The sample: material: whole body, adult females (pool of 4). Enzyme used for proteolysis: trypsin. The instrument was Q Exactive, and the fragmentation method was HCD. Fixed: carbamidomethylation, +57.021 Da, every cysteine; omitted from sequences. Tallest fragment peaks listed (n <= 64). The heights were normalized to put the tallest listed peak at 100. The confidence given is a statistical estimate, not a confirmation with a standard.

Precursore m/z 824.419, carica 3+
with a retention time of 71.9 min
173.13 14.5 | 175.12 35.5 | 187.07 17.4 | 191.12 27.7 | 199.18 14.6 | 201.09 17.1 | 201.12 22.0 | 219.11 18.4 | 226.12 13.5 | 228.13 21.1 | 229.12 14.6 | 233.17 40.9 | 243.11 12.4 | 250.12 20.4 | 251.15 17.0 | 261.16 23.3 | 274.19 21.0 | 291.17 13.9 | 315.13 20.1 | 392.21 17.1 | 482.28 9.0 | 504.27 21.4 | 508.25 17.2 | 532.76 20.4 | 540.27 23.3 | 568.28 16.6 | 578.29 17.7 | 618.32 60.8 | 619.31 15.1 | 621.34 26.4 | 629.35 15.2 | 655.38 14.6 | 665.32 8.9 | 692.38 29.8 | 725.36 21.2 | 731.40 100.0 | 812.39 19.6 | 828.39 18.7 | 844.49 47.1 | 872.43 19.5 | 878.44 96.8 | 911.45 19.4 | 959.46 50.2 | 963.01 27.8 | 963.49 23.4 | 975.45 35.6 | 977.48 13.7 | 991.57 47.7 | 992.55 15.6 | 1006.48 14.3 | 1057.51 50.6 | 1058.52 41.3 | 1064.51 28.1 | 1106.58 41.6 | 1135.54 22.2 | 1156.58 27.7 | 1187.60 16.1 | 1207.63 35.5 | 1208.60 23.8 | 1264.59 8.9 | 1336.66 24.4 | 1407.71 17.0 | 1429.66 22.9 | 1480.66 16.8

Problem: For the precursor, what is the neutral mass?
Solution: Evaluating 3 × (m/z − 1.00728) gives 2470.235 Da.

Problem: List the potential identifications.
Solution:
1. HLAGEIAGEWAETDFIINTEVR (90%)

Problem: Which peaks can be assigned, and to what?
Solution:
- 175.12: y1
- 187.07: internal-GE
- 201.09: internal-AE
- 201.12: internal-EV-CO
- 228.13: internal-IN
- 229.12: internal-EV
- 233.17: internal-FI-CO
- 251.15: b2
- 261.16: internal-FI
- 274.19: y2
- 504.27: y4
- 508.25: b5
- 532.76: b10²⁺
- 568.28: b11²⁺
- 618.32: y5
- 621.34: b6
- 692.38: b7
- 731.40: y6
- 844.49: y7
- 878.44: b9
- 975.45: b18-H2O²⁺
- 991.57: y8
- 1064.51: b10
- 1106.58: y9
- 1135.54: b11
- 1207.63: y10
- 1264.59: b12
- 1336.66: y11
- 1407.71: y12
- 1480.66: b14

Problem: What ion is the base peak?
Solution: The ion y6 gives the peak at m/z 731.40; it corresponds to the last 6 residues (INTEVR), charge 1+.

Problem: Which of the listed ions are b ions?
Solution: b2, b5, b6, b7, b9, b10, b11, b12 and b14.

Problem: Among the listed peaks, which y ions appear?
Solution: y1, y2, y4, y5, y6, y7, y8, y9, y10, y11 and y12.